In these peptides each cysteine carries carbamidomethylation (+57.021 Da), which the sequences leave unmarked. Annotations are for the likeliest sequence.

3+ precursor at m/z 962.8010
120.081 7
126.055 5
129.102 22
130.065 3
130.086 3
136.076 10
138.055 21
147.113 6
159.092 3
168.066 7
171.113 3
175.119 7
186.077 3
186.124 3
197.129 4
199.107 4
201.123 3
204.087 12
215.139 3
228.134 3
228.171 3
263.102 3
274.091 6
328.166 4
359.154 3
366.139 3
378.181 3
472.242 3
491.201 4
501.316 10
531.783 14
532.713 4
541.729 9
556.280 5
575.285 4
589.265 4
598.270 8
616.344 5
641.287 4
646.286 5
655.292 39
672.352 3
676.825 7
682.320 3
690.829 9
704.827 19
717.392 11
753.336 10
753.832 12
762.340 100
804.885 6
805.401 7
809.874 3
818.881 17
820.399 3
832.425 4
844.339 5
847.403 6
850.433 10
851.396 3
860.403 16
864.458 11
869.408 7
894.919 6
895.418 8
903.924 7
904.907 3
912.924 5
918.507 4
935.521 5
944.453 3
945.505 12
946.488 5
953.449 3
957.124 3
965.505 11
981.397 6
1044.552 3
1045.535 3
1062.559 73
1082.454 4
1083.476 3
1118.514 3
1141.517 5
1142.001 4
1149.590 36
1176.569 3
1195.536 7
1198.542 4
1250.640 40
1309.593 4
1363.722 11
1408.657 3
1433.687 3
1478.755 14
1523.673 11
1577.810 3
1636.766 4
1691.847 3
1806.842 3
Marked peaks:
y1: 175.119
y4: 501.316
y5: 616.344
y6: 717.392
y7: 864.458
y8: 965.505
y9: 1062.559
y9(2+): 531.783
y10: 1149.590
y11: 1250.640
y12: 1363.722
y13: 1478.755
y14: 1577.810
y15: 1691.847
b8: 844.339
b9: 981.397
b9(2+): 491.201
b10: 1082.454
b10(2+): 541.729
b11: 1195.536
b11(2+): 598.270
b12(2+): 655.292
b13: 1408.657
b13(2+): 704.827
b14: 1523.673
b14(2+): 762.340
b15: 1636.766
b15(2+): 818.881
b16(2+): 869.408
b17(2+): 912.924
y9-18: 1044.552
y9-17: 1045.535
b11-18(2+): 589.265
b12-18(2+): 646.286
b14-18(2+): 753.336
b14-17(2+): 753.832
b15-18(2+): 809.874
b16-18(2+): 860.403
b17-18: 1806.842
b17-18(2+): 903.924
prec-17(3+): 957.124
int. PT-28: 171.113
int. TL-18: 197.129
int. PT: 199.107
int. TL: 215.139
int. LN: 228.134
F immonium: 120.081
Candidate: [Gln->pyro-Glu]-QADDSTSRHTLNVDITSPTFTDVNLR
Probability correct: 99%
Chemical formula: C121H192N36O46
Matched intensity: 68%
Bonds covered: 16 of 25
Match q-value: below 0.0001
From protein: Vitellogenin domain-containing protein (apobb.1, A0A8C4GX89)
Taxon: Dicentrarchus labrax
Measured neutral mass: 2885.381 Da

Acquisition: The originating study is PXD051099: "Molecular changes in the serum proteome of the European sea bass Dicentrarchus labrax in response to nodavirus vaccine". The sample was taken from Dicentrarchus labrax. Sample details: material: blood serum. Peptides were generated by digestion with trypsin. Acquired on Orbitrap Exploris 480.